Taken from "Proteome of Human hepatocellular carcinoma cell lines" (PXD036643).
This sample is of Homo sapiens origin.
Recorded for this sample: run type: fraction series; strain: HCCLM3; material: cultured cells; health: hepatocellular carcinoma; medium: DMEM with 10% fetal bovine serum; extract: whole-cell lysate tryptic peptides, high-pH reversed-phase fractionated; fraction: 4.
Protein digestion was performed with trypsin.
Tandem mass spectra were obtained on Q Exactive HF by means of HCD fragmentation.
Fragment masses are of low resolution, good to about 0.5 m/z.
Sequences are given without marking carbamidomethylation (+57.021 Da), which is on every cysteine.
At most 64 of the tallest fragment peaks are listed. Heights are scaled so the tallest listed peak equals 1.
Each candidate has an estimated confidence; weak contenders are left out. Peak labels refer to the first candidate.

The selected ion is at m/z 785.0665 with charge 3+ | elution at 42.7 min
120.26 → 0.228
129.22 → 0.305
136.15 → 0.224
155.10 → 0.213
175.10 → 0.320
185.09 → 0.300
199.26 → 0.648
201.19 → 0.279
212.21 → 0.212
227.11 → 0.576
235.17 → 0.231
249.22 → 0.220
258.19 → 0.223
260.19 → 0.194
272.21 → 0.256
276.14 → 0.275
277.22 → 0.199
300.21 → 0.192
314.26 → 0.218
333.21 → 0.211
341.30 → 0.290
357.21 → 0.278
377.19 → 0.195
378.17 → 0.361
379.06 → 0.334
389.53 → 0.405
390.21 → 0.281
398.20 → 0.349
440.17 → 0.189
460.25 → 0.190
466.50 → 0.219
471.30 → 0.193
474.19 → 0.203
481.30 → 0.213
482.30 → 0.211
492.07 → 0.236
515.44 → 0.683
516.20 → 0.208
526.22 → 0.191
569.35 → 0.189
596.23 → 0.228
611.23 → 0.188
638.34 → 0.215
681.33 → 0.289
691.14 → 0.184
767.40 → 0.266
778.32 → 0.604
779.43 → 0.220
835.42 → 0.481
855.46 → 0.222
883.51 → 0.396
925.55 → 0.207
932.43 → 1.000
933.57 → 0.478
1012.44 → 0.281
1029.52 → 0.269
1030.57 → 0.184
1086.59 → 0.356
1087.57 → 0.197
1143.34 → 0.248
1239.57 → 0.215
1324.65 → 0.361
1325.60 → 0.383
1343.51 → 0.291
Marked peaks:
| m/z | ion |
|---|---|
| 175.10 | y1 +R |
| 440.17 | y4 +PAP |
| 249.22 | y5++ +G |
| 681.33 | y7 +PS |
| 341.30 | y7++ |
| 778.32 | y8 +P |
| 835.42 | y9 +G |
| 932.43 | y10 +P |
| 1029.52 | y11 +P |
| 515.44 | y11++ |
| 1086.59 | y12 +G |
| 596.23 | b5 |
| 883.51 | b8 +LSS |
| 1324.65 | b13 |
| 357.21 | a3 |
| 855.46 | a8 |
| 272.21 | y2 or b2 |
| 779.43 | y8 13C |
| 933.57 | y10 13C |
| 1030.57 | y11 13C |
| 1087.57 | y12 13C |
Sequence: DRLPNLSSPSAEGPPGPPSGPAPR (confident)
Elemental formula: C101H161N31O34 | Calculated mass: 2352.1822 Da | Error: -1.9 ppm | Matched intensity: 40% | Bonds covered: 11 of 23 | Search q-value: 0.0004 | Source protein: Target of Myb1 membrane trafficking protein (TOM1, O60784) | Species: Homo sapiens | Neutral mass: 2352.178 Da